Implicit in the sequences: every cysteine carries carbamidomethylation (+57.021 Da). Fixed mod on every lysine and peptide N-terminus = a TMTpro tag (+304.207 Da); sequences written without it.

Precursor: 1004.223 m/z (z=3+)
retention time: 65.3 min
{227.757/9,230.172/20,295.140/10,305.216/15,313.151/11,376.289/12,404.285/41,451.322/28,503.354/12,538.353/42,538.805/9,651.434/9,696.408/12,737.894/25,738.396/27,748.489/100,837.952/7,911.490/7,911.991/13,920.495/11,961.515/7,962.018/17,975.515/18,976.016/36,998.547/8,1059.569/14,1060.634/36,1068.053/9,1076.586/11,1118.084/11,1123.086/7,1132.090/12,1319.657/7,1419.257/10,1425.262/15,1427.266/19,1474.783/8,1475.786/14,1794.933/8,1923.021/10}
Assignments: y1 +K = 451.322 | y2 +S = 538.353 | y3 +L = 651.434 | y4 +P = 748.489 | y7 +PSQ = 1060.634 | b1 +V = 404.285 | b2 +V = 503.354 | b7 = 920.495 | b8++ +R = 538.805 | b12 = 1474.783 | b12++ = 737.894 | b14++ +LS = 837.952 | b15++ +F = 911.490 | b16++ +Q = 975.515 | b8-NH3 = 1059.569 | b19-NH3++ = 1123.086 | a1 = 376.289 | int(QPS-H2O) = 295.140 | int(QPS) = 313.151 | whole tag = 305.216 | b12++ isotope = 738.396 | b15++ isotope = 911.991 | b16++ isotope = 976.016 | b12 isotope = 1475.786
Putative peptide: VVSSEGGRPSVDLSFQPSQPLSK picked at isotope +1
P(correct): 70%
Alternatives: VVSSEGGRPSVDLSFQ[+0.9840]PSQPLSK 20%
Either deamidation, or the instrument picked a heavier isotope.
From protein: Tuberin (TSC2, P49815) | Location: 1362-1384 | Organism: Homo sapiens | Precursor neutral mass: 3009.647 Da (M+1 peak)

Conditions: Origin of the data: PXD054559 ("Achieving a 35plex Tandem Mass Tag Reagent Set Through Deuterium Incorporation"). Sample from Homo sapiens. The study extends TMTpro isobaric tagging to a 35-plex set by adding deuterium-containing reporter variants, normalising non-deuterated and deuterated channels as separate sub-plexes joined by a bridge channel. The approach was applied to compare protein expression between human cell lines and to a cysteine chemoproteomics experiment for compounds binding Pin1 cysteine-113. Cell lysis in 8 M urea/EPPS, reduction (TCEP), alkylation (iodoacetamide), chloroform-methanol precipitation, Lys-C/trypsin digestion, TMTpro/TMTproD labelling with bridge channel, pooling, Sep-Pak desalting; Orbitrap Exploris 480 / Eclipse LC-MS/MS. Conditions of this sample: material: cells. Digestion was done with trypsin. Peptide fragmentation: HCD.